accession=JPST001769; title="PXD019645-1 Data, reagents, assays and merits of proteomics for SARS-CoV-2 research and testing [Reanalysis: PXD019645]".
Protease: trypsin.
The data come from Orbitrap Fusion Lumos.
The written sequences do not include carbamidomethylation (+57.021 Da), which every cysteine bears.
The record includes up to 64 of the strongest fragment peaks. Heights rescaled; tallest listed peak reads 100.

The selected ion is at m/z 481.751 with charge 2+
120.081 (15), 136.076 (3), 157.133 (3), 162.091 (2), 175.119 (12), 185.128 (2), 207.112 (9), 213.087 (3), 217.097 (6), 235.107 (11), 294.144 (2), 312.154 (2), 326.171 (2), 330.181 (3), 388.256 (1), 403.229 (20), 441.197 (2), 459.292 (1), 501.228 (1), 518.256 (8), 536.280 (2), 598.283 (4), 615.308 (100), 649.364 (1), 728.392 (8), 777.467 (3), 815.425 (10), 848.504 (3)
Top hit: FSIPDLDR
Certainty: very high, 99%
PTMs: none; Chemical formula: C43H67N11O14; Calculated monoisotopic mass: 961.4869 Da; Explained intensity: 90%; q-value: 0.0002; Order taken from the database: L6-D7
Marked peaks:
615.308  y5
403.229  y3
120.081  immonium F
175.119  y1
235.107  b2
815.425  y7
207.112  a2
728.392  y6
518.256  y4
217.097  b2-H2O
598.283  y5-NH3
330.181  b3-H2O
213.087  internal-PD
441.197  internal-PDLD
326.171  internal-IPD
501.228  y4-NH3